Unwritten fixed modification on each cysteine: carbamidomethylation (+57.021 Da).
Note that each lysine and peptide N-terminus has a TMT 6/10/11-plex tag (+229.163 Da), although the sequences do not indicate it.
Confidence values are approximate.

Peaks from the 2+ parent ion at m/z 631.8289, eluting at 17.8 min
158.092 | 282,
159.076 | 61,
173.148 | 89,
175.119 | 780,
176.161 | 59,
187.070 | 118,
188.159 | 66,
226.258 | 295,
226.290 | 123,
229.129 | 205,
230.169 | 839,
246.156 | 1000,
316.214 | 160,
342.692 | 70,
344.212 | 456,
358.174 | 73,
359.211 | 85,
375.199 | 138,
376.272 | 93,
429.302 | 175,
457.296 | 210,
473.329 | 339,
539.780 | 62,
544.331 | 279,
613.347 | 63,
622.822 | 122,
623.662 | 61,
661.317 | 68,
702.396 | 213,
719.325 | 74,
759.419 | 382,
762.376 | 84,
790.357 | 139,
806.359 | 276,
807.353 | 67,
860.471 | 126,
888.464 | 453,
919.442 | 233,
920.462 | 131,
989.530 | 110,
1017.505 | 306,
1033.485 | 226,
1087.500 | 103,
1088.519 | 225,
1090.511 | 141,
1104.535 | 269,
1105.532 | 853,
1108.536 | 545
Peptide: NLSSAGEEAR (firm, 99%)
Chemical formula: C48[13C]4H88N15[15N]O20 | Precursor error: -2.6 ppm | Intensity explained: 62% | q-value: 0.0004 | Organism: Homo sapiens | Neutral mass: 1261.643 Da
Ion assignments: 158.09 y1-NH3, 159.08 SA internal, 175.12 y1, 187.07 GE internal, 229.13 y2-NH3, 230.17 intact tag, 246.16 y2, 316.21 a1, 344.21 b1, 358.17 y3-NH3, 375.20 y3, 429.30 a2, 457.30 b2, 544.33 b3, 613.35 b4-H2O, 622.82 precursor-H2O(2+), 702.40 b5, 719.33 y7, 759.42 b6, 806.36 y8, 860.47 a7, 888.46 b7, 919.44 y9, 1017.51 b8

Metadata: The sample was taken from Homo sapiens. Sample conditions: strain: SaOS-2; material: osteosarcoma cells; tmt mix: MST4 overexpression and empty vector control, three replicates each. Protein cleavage by trypsin. Note that the data were acquired on Orbitrap Fusion with HCD fragmentation.